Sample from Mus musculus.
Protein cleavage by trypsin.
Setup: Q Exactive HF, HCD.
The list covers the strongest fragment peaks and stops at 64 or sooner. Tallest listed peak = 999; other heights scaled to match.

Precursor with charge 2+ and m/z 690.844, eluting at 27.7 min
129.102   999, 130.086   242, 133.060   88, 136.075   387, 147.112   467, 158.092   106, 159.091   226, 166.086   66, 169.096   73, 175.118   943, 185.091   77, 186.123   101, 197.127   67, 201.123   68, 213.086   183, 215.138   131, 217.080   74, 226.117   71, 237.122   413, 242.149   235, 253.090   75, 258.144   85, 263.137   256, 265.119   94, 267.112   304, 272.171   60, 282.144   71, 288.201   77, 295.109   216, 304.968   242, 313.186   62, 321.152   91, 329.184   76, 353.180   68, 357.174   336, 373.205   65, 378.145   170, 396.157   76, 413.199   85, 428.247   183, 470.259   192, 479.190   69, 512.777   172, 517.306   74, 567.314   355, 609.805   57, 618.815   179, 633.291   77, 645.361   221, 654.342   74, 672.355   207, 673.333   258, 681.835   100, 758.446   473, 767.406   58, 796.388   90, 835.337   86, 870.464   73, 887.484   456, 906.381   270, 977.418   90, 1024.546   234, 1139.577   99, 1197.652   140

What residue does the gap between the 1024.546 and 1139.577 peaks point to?
The separation is 115.031, consistent with aspartate (D) at residue mass 115.027.

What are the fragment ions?
175.12 y(1), 288.20 y(2), 517.31 y(4), 645.36 y(5), 758.45 y(6), 887.48 y(7), 1024.55 y(8), 512.78 y(8)++, 1139.58 y(9), 618.82 y(10)++, 158.09 y(1)-NH3, 870.46 y(7)-NH3, 609.81 y(10)-H2O++, 681.84 parent-H2O++

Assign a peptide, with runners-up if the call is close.
GSPDHELQQTIR, 0.99
Another precursor seems to contribute: IQAAASPPANATAASDTNAGDR [z=3] - 242.15 b(2), 313.19 b(3), 633.29 y(6), 906.38 y(9), 977.42 y(10)